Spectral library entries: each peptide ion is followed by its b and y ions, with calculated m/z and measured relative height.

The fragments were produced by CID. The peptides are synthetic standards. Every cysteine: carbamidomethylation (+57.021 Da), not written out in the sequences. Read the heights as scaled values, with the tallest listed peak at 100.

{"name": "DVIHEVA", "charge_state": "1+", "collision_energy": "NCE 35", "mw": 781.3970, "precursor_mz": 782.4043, "peaks": [[455.225, 16, "y4"], [465.246, 14, "b4"], [568.309, 6, "y5"], [594.288, 73, "b5"], [667.377, 2, "y6"], [693.357, 100, "b6"]]}

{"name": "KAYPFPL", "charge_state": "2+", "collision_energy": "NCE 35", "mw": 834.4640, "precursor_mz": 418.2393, "peaks": [[200.139, 2, "b2"], [229.155, 82, "y2"], [230.631, 6, "b4 2+"], [304.166, 2, "b5 2+"], [352.692, 41, "b6 2+"], [363.203, 11, "b3"], [376.223, 2, "y3"], [460.255, 3, "b4"], [473.276, 12, "y4"], [607.324, 100, "b5"], [636.339, 2, "y5"]]}

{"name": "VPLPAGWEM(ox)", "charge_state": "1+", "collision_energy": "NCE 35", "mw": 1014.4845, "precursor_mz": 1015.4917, "peaks": [[478.302, 6, "b5"], [481.175, 1, "y3"], [535.324, 4, "b6"], [538.197, 2, "y4"], [609.234, 1, "y5"], [706.286, 100, "y6"], [721.403, 19, "b7"], [819.371, 16, "y7"], [850.446, 37, "b8"], [916.423, 9, "y8"]]}

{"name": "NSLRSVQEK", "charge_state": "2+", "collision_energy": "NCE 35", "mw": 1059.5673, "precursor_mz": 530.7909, "peaks": [[202.082, 7, "b2"], [276.155, 17, "y2"], [315.166, 7, "b3"], [329.188, 2, "b6 2+"], [373.711, 5, "y6 2+"], [393.217, 5, "b7 2+"], [404.214, 10, "y3"], [430.253, 17, "y7 2+"], [457.738, 7, "b8 2+"], [471.267, 17, "b4"], [473.769, 27, "y8 2+"], [503.282, 27, "y4"], [558.299, 7, "b5"], [590.314, 17, "y5"], [657.368, 49, "b6"], [746.416, 15, "y6"], [785.426, 98, "b7"], [859.500, 12, "y7"], [914.469, 100, "b8"], [946.532, 2, "y8"]]}

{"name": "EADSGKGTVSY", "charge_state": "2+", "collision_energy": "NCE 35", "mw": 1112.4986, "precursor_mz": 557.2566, "peaks": [[182.081, 41, "y1"], [201.087, 4, "b2"], [269.113, 100, "y2"], [316.114, 2, "b3"], [356.187, 2, "y7 2+"], [368.182, 9, "y3"], [373.669, 4, "b8 2+"], [399.703, 3, "y8 2+"], [403.146, 5, "b4"], [423.204, 11, "b9 2+"], [457.217, 52, "y9 2+"], [460.167, 2, "b5"], [466.720, 64, "b10 2+"], [469.229, 2, "y4"], [492.735, 2, "y10 2+"], [526.251, 17, "y5"], [588.262, 4, "b6"], [645.284, 8, "b7"], [654.346, 4, "y6"], [711.367, 19, "y7"], [746.332, 4, "b8"], [798.399, 13, "y8"], [845.400, 35, "b9"], [913.426, 16, "y9"], [932.432, 18, "b10"]]}